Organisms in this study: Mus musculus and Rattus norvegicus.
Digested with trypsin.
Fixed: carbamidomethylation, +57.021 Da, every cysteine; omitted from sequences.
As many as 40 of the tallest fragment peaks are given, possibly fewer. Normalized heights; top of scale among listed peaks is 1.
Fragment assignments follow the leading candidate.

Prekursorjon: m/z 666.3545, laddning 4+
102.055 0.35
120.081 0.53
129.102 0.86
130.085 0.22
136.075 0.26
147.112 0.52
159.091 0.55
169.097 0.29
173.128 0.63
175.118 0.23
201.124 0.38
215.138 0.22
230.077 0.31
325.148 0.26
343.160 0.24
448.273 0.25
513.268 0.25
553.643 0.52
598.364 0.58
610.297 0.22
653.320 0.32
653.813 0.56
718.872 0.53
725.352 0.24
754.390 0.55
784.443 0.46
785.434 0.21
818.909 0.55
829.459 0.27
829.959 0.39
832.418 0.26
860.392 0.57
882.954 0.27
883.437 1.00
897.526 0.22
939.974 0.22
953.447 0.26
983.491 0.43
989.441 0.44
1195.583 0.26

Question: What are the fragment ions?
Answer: 102.06 [Imm-E]; 120.08 [Imm-F]; 129.10 [y1-H2O]; 130.09 [y1-NH3]; 147.11 [y1]; 173.13 [internal SL-CO]; 201.12 [internal SL]; 230.08 [internal DN]; 448.27 [y4]; 598.36 [b5]; 653.32 [y11-H2O^2]; 653.81 [y11-NH3^2]; 718.87 [y12^2]; 754.39 [y13^2]; 784.44 [b7]; 785.43 [b7+i]; 818.91 [y14^2]; 883.44 [y15^2]; 897.53 [b8]; 939.97 [y16^2]; 953.45 [y8]; 983.49 [y17^2]; 1195.58 [y10]

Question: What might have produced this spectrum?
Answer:
1. LKENLVSLEEALQNKDNEFTSIK, probability 99%

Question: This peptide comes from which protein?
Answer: RB1-inducible coiled-coil protein 1 (Rb1cc1, Q9ESK9, Mus musculus), residues 894 to 916.